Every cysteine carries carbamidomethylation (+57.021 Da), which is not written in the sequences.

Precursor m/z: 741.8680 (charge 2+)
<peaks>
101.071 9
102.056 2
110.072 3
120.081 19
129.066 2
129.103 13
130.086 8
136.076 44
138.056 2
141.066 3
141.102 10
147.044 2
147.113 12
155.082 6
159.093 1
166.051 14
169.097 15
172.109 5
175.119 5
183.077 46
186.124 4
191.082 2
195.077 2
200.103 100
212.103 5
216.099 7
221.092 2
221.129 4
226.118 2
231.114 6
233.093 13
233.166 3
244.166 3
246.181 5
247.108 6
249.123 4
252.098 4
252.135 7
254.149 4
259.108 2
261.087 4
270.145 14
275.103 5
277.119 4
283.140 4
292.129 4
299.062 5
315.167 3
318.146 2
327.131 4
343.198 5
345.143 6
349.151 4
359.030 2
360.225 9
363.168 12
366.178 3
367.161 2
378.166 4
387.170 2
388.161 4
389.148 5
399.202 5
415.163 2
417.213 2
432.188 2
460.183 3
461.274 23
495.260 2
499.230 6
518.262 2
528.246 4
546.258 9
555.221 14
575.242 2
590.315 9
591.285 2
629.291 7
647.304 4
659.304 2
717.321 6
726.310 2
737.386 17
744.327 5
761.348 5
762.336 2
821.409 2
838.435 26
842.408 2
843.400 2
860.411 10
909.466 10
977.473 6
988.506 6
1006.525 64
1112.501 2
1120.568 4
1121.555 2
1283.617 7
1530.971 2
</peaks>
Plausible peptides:
#1 AQYNPATFETNVK [99%]
Modifications: none
Theoretical neutral mass: 1481.7151 Da
Matched intensity: 72%
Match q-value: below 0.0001
Protein: 4Fe-4S ferredoxin-type domain-containing protein (HMPREF9195_02062, A0AA87TFS3)
Residues: 793-805
Stretches of unproven order: A1-Q2
Ions assigned:
immonium Q	101.071
immonium E	102.056
immonium F	120.081
y1-H2O	129.103
y1-NH3	130.086
immonium Y	136.076
int. PA-CO	141.102
y1	147.113
int. PA	169.097
a2	172.109
b2-NH3	183.077
b2	200.103
int. NP	212.103
int. TN	216.099
int. TF-CO	221.129
int. TF-H2O	231.114
y2	246.181
int. TF	249.123
int. PAT-H2O	252.135
int. FE-H2O	259.108
int. PAT	270.145
int. FE	277.119
int. NPA	283.140
int. QY	292.129
int. TNV	315.167
int. ETN-H2O	327.131
y3-NH3	343.198
int. ETN	345.143
y3	360.225
b3	363.168
int. TFE	378.166
int. PATF	417.213
b4-NH3	460.183
y4	461.274
int. PATFE	546.258
y5	590.315
int. PATFET	647.304
y6	737.386
y7-NH3	821.409
y7	838.435
y8	909.466
y9-H2O	988.506
y9	1006.525
y10	1120.568

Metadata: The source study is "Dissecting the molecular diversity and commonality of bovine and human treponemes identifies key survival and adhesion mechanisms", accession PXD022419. Recorded for this sample: material: cell pellet. Digested with trypsin. For these measurements the instrument was Q Exactive.